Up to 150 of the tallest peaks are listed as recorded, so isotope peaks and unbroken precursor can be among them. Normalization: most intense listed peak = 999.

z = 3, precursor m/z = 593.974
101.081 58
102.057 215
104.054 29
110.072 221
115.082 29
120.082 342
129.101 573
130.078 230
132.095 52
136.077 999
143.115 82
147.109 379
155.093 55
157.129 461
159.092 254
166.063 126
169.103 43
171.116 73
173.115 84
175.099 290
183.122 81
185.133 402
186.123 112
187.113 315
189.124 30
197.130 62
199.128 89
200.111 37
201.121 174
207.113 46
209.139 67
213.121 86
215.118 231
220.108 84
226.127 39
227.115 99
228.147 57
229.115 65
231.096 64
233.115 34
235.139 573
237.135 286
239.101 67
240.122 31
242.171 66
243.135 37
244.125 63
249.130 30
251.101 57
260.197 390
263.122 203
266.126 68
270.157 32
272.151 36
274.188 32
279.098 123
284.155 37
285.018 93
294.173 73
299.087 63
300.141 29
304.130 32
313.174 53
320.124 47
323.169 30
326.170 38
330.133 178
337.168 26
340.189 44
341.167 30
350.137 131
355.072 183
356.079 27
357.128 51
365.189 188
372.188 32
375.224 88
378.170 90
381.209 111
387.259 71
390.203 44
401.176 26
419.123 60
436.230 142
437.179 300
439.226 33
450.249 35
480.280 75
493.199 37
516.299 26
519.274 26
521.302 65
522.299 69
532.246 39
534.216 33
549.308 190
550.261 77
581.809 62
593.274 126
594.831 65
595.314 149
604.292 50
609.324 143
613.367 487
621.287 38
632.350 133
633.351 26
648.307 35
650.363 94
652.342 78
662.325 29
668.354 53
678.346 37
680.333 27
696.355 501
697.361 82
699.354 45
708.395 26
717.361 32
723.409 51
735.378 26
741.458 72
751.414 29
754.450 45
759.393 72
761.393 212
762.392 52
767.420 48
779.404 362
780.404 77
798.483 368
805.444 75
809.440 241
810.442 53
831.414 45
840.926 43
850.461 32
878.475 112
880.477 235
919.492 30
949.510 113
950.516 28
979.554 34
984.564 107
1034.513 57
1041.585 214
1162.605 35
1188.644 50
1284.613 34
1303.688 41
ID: VYDVDFGWGKPEIVR
Confidence: 99%
Modifications: none | Molecular formula: C84H122N20O23 | Calculated mass: 1778.8992 Da | Bond coverage: 11 of 14 | Order not shown by the fragments: P11-I13, V14-R15
Fragment assignments: y2 +VR 274.19; y5 +PEI 613.37; y6 +K 741.46; y7 +G 798.48; y8 +W 984.56; y9 +G 1041.59; y9++ 521.30; y10 +F 1188.64; y11 +D 1303.69; y11++ 652.34; y13++ +DV 759.39; y14++ +Y 840.93; b3 +VYD 378.17; internal DFG 320.12; internal DVD 330.13; internal PEI 340.19; imm(E) 102.06; imm(F) 120.08; imm(Y) 136.08; imm(W) 159.09

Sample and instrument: Source species: Solanum tuberosum. Proteolytic enzyme: trypsin. Spectra were acquired on Q Exactive.